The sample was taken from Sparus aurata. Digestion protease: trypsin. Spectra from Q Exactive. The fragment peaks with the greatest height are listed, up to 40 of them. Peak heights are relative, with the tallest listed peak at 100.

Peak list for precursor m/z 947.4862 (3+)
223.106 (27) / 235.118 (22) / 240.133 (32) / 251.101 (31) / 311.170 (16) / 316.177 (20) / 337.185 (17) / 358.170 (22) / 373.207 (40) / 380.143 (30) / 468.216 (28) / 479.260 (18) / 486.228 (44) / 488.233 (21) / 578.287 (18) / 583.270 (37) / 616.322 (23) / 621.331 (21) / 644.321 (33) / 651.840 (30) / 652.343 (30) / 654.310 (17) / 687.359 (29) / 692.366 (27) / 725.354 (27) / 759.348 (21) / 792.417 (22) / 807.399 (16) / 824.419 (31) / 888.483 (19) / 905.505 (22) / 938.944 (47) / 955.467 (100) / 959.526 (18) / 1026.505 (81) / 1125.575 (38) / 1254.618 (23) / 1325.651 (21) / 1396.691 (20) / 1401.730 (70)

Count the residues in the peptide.
Residue count: 31.

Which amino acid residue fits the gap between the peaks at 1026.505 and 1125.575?
The observed gap, 99.070, agrees with the residue mass of valine (V), 99.068.

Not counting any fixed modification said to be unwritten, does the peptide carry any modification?
Yep: deamidation on N25.

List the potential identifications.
{"AANTQPAAVPAPAAAAAAAEVAPVN[Deamidated]GVDPEK": "99%"}

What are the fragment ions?
373.207 [y3] | 488.233 [y4] | 644.321 [y6] | 759.348 [y7] | 955.467 [y9] | 1026.505 [y10] | 1125.575 [y11] | 1254.618 [y12] | 1325.651 [y13] | 1396.691 [y14] | 358.170 [b4] | 486.228 [b5] | 725.354 [b8] | 824.419 [b9] | 468.216 [b5-H2O] | 807.399 [b9-NH3] | 240.133 [internal-PAA] | 311.170 [internal-APAA] | 337.185 [internal-PAPA] | 479.260 [internal-PAPAAA] | 583.270 [internal-PVN[Deamidated]GVD]

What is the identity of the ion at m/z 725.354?
Identity of m/z 725.354: b8 - the first 8 residues (AANTQPAA), charge 1+.

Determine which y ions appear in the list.
y3, y4, y6, y7, y9, y10, y11, y12, y13 and y14.

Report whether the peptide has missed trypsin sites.
There are none.

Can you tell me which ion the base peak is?
m/z 955.467 is identified as y9, representing the last 9 residues (PVNGVDPEK), charge 1+.